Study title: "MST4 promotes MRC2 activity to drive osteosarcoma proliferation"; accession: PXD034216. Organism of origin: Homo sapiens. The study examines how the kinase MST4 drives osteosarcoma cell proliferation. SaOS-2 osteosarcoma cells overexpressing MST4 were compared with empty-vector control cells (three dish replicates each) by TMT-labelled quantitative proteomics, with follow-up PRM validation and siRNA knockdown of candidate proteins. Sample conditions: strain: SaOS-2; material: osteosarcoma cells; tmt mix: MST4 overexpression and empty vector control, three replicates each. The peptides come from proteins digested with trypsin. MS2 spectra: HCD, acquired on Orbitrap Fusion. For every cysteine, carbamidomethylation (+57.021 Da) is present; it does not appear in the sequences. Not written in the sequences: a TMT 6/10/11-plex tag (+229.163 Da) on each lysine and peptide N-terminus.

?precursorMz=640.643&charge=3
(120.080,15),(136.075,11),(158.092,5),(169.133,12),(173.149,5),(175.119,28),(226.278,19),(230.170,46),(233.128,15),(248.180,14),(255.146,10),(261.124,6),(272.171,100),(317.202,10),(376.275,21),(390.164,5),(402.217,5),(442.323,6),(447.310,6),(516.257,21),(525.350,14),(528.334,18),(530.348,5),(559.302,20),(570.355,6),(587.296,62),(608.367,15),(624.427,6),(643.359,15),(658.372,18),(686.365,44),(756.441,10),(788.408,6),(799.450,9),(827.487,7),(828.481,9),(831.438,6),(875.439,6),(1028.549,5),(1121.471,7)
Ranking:
* GDNAVIPYETDEDPR (very high)
Mods: only the fixed ones | Molecular formula: C79[13C]4H127N20[15N]O31 | Calculated mass: 1918.9111 Da | Share of listed intensity explained: 64% | Protein's organism: Homo sapiens | Neutral mass: 1918.907 Da
Peak identities: 136.075 [imm(Y)]; 158.092 [y1-NH3]; 175.119 [y1]; 230.170 [whole tag]; 233.128 [int(PY-CO)]; 255.146 [y2-NH3]; 261.124 [int(PY)]; 272.171 [y2]; 390.164 [int(PYE)]; 402.217 [b2]; 516.257 [b3]; 559.302 [a4]; 587.296 [b4]; 658.372 [a5]; 686.365 [b5]; 799.450 [b6]; 1121.471 [y9]